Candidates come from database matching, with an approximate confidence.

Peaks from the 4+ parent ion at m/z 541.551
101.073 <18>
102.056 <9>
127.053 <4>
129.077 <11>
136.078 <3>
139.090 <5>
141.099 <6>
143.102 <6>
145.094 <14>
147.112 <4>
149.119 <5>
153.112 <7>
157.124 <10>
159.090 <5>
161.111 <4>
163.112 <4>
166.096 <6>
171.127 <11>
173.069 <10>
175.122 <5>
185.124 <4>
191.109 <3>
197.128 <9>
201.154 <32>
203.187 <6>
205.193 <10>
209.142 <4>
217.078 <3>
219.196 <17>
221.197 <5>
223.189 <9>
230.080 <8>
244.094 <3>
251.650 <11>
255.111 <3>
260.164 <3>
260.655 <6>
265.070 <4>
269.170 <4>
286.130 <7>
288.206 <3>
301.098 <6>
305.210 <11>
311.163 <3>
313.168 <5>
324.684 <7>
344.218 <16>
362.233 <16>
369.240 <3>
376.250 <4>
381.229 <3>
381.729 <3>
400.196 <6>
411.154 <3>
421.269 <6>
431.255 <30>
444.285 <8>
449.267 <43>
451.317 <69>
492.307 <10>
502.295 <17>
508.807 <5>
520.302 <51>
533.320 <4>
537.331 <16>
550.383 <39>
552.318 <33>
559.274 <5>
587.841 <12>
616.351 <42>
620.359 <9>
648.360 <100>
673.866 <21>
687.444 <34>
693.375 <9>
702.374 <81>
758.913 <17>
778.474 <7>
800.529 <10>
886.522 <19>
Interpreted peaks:
| m/z | ion |
|---|---|
| 451.317 | y1 |
| 520.302 | b3 |
| 449.267 | b2 |
| 550.383 | y2 |
| 687.444 | y3 |
| 431.255 | b2-H2O |
| 502.295 | b3-H2O |
| 362.233 | b1 |
| 305.210 | intact tag |
| 800.529 | y4 |
| 492.307 | a3 |
| 102.056 | immonium E |
| 444.285 | y5^2 |
| 421.269 | a2 |
| 508.807 | y6^2 |
| 244.094 | GEG internal |
First choice: (itraq8)-GSAELGEGAAESLHVK(itraq8)
Confidence: 99%
Could also be: none
PTMs: an iTRAQ 8-plex tag on the N-terminus and an iTRAQ 8-plex tag on K16
Monoisotopic mass: 2162.1793 Da
Bonds covered: 9 of 15
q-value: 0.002
Protein: Fructose-bisphosphate aldolase (Lalb_Chr04g0252501, A0A6A5M796)
Residues: 339-354
Order not fixed by the main ion series: E4-A10

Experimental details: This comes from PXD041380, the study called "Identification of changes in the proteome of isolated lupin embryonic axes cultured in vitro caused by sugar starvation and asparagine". Species in the dataset: Lupinus albus and Lupinus mutabilis. Sample details: material: embryonic axes; time: 96 h in vitro culture; medium: Heller medium. The proteins underwent trypsin digestion. Instrument for these spectra: Q Exactive.